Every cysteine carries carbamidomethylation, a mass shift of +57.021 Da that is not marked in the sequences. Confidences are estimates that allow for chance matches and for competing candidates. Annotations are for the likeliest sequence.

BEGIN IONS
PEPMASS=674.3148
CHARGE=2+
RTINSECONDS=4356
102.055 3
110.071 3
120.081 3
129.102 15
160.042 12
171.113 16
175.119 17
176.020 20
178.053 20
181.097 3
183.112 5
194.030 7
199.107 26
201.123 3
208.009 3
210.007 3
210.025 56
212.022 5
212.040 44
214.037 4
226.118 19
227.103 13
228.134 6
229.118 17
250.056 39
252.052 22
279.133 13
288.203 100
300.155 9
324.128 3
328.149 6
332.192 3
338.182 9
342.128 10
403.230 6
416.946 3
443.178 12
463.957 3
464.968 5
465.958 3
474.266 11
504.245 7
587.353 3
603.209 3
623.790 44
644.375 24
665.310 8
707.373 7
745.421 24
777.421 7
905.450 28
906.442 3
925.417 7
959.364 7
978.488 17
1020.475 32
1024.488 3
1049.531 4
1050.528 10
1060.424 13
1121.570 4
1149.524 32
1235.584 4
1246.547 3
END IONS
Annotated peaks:
  175.119 y1 +R
  288.203 y2 +I
  403.230 y3 +D
  474.266 y4 +A
  587.353 y5 +L
  644.375 y6 +G
  745.421 y7 +T
  905.450 y8 +C
  1020.475 y9 +D
  1149.524 y10 +E
  623.790 y11++ +P
  199.107 b2 +TP
  328.149 b3 +E
  443.178 b4 +D
  603.209 b5 +C
  1060.424 b10
  181.097 b2-H2O
  171.113 a2
  300.155 a3
  665.310 p-H2O++
  201.123 int(DI-CO)
  227.103 int(PE)
  229.118 int(DI)
  342.128 int(PED)
  102.055 imm. E
Proposed peptide: TPEDCTGLADIR, probability 99%
Modifications: only the fixed ones
Formula: C54H90N16O22S
Error: +1.1 ppm
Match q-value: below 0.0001
Protein match: Isochorismate pyruvate lyase (pchB, Q51507)
Protein positions: 3-14

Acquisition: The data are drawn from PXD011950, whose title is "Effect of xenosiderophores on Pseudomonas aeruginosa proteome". The sample analysed here came from Pseudomonas aeruginosa PAO1. Sample conditions: strain: PAO1; material: cell lysate; medium: iron-starvation medium. The protease used was trypsin. The experiment used Q Exactive as its mass spectrometer.